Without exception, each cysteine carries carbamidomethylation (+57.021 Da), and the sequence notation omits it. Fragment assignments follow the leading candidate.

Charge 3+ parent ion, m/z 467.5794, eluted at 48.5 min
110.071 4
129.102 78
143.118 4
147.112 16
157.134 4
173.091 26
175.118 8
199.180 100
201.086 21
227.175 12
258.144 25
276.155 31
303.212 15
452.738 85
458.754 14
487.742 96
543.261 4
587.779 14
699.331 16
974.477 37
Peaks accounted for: 147.11 -> y1 +K | 276.16 -> y2 +E | 974.48 -> y9 | 487.74 -> y9^2 | 587.78 -> y11^2 +AE | 227.18 -> b2 +LI | 129.10 -> y1-18 | 258.14 -> y2-18 | 543.26 -> y10-18^2 | 199.18 -> a2 | 173.09 -> internal-AE-28 | 201.09 -> internal-AE
ID: LIAEPTDKAADEK
Confidence: strong
Modified residues: none | Chemical formula: C60H101N15O23 | Theoretical neutral mass: 1399.7195 Da | Precursor mass error: -2.2 ppm | Explained intensity: 75% | Bonds covered: 4 of 12 | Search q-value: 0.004 | Species: Pseudomonas putida

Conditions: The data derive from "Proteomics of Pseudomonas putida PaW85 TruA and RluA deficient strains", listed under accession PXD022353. Sample source (organism): Pseudomonas putida KT2440. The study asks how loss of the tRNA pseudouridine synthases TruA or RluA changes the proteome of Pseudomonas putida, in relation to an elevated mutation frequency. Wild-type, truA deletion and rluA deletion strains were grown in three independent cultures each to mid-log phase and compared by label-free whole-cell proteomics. Sample details: strain: PaW85 (KT2440 isogenic); material: whole cells; genotype: rluA deletion; medium: M9 glucose + casamino acids; time: mid-log phase. The protein sample was treated with trypsin for digestion. For these measurements the instrument was LTQ Orbitrap XL.